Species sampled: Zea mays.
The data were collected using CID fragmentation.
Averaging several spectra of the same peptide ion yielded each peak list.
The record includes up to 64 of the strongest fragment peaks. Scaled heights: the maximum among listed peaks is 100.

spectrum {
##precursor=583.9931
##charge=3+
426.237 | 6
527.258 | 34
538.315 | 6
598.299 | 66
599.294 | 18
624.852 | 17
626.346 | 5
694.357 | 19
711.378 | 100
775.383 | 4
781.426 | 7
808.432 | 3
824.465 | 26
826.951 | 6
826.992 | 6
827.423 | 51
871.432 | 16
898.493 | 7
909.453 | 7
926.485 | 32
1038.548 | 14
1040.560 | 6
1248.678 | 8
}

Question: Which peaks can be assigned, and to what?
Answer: 527.258 (y4), 538.315 (PLDVI internal), 598.299 (y5), 599.294 (y5 isotope), 624.852 (y11^2), 694.357 (y6-NH3), 711.378 (y6), 824.465 (y7), 826.951 (y14^2), 827.423 (b7), 898.493 (a8), 909.453 (b8-NH3), 926.485 (b8), 1038.548 (y9), 1248.678 (y11)

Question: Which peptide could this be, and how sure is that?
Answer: PLYQPLDVILAQSHR
Est. probability: 99%

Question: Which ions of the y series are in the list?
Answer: y4, y5, y6, y7, y9, y11 and y14.

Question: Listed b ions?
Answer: b7 and b8.